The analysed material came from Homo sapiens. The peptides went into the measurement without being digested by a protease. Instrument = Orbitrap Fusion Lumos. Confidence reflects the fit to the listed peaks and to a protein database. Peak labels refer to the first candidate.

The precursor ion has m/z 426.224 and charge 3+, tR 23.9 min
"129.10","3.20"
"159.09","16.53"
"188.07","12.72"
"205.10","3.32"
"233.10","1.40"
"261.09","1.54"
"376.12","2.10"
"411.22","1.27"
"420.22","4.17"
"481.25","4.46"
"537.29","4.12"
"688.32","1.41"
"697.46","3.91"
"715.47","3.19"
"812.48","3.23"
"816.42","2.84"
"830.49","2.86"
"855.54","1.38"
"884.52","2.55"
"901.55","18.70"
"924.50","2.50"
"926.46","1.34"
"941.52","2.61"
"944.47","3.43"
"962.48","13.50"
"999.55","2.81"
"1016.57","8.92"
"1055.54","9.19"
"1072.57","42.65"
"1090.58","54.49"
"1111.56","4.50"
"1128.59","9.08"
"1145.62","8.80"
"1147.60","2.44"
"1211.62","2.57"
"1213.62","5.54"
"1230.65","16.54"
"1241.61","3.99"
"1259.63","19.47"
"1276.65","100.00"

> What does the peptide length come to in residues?
Number of residues: 9.

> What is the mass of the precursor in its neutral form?
Neutral mass: 1275.650 Da; formula: (m/z − 1.00728) × 3.

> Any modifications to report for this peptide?
No, nothing to report.

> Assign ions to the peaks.
1276.65: p, 1072.57: b8, 901.55: y6, 159.09: immonium W, 1055.54: b8-17, 1128.59: y8-17, 1016.57: y7, 1145.62: y8, 420.22: p-18^3, 944.47: b7, 205.10: y1, 816.42: b6, 999.55: y7-17, 884.52: y6-17, 376.12: b3, 261.09: b2, 688.32: b5, 233.10: a2, 926.46: b7-18

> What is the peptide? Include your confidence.
#1 MEDRRKQKW - 0.99

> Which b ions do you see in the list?
b2, b3, b5, b6, b7 and b8.

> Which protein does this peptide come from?
Chromodomain-helicase-DNA-binding protein 8 (CHD8, Q9HCK8), residues 2357 to 2365.